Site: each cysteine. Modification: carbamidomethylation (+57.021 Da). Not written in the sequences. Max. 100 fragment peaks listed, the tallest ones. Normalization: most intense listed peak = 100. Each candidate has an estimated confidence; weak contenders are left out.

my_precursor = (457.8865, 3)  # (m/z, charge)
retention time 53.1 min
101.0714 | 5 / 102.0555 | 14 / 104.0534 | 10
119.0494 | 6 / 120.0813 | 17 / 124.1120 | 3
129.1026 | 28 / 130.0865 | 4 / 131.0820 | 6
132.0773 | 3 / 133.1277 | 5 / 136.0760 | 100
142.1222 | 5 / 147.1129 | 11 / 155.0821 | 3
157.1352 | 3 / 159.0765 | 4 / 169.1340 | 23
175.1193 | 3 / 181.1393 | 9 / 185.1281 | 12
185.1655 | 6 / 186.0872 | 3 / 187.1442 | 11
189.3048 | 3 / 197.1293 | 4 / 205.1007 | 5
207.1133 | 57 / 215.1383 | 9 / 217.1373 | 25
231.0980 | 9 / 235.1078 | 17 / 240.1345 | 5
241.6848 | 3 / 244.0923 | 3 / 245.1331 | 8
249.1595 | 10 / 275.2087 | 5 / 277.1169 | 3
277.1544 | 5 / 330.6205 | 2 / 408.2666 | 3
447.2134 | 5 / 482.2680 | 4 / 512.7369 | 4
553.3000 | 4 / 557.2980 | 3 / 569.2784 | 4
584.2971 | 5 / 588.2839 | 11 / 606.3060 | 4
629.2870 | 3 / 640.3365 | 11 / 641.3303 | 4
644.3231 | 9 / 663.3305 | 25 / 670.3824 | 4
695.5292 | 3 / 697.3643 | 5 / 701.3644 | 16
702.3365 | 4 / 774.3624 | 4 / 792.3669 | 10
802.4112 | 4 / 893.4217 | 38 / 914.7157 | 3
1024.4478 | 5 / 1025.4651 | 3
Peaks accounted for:
* 102.0555 = immonium E
* 104.0534 = immonium M
* 129.1026 = y1-H2O
* 130.0865 = y1-NH3
* 136.0760 = immonium Y
* 147.1129 = y1
* 207.1133 = a2
* 217.1373 = internal-LM-CO
* 231.0980 = internal-TE
* 235.1078 = b2
* 245.1331 = internal-LM
* 249.1595 = internal-YL-CO
* 275.2087 = y2
* 277.1544 = internal-YL
* 447.2134 = y8^2
* 512.7369 = y9^2
* 569.2784 = y10^2
* 606.3060 = y5
* 663.3305 = y6
* 774.3624 = y7-H2O
* 792.3669 = y7
* 893.4217 = y8
* 1024.4478 = y9
Shortlist:
- AYLMTEGSDEKK (almost certain)
Modifications: none | Calculated mass: 1370.6388 Da | Mass error: -0.8 ppm | Backbone bonds with an ion: 8 of 11 | Source protein: Mitofusin-1 (MFN1, Q8IWA4) | Residues: 123-134 | Measured neutral mass: 1370.638 Da

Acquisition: The material is from Homo sapiens. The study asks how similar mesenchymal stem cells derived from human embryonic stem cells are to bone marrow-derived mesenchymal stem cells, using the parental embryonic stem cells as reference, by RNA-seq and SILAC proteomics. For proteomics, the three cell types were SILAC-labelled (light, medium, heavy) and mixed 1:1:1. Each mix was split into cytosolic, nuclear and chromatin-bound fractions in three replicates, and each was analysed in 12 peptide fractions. Recorded for this sample: material: cultured cells; method: SILAC triplex (light, medium, heavy), Q Exactive HCD DDA; mixed cell types: embryonic stem cells, embryonic stem cell-derived MSC, bone marrow-derived MSC; extract: nuclear protein fraction; fraction: 2. Enzyme: trypsin. The spectra were recorded with HCD fragmentation.